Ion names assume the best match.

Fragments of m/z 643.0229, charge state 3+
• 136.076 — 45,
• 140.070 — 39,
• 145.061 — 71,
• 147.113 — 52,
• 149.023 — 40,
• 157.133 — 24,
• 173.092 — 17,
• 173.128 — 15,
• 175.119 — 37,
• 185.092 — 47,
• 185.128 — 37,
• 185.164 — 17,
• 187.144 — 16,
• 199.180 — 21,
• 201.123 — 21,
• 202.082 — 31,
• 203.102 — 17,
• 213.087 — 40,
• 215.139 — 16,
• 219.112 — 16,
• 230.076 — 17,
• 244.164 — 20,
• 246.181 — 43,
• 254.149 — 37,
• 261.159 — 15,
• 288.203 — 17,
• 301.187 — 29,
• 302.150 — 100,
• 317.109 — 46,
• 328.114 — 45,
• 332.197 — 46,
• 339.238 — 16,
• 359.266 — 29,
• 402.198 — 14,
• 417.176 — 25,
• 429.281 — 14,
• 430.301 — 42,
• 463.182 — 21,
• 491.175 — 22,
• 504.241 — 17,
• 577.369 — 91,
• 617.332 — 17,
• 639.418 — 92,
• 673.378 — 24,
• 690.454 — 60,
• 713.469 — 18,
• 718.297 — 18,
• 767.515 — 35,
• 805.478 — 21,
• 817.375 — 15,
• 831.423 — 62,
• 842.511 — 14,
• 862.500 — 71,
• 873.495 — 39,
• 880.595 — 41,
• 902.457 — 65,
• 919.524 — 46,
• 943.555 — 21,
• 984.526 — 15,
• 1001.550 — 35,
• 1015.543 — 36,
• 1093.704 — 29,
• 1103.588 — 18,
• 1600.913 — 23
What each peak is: 136.076 is immonium Y; 147.113 is y1; 203.102 is a2; 213.087 is b2-18; 244.164 is y2; 301.187 is y3; 429.281 is y4; 639.418 is y6; 767.515 is y7; 880.595 is y8; 1093.704 is y10
ID: ETPDDYLNVLKPIKGPK
How sure: 99%
Theoretical neutral mass: 1926.0462 Da
Error: +0.3 ppm
Share of listed intensity explained: 19%
Bonds covered: 8 of 16
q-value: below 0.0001
Precursor neutral mass: 1926.047 Da

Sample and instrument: Organism: Schistosoma mansoni. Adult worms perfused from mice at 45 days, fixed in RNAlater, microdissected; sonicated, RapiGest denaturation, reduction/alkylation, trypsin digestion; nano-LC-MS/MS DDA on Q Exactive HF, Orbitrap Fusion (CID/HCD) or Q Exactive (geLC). Conditions of this sample: material: male head; time: adult, 45 days after mouse infection; sex: male. Digestion was done with trypsin.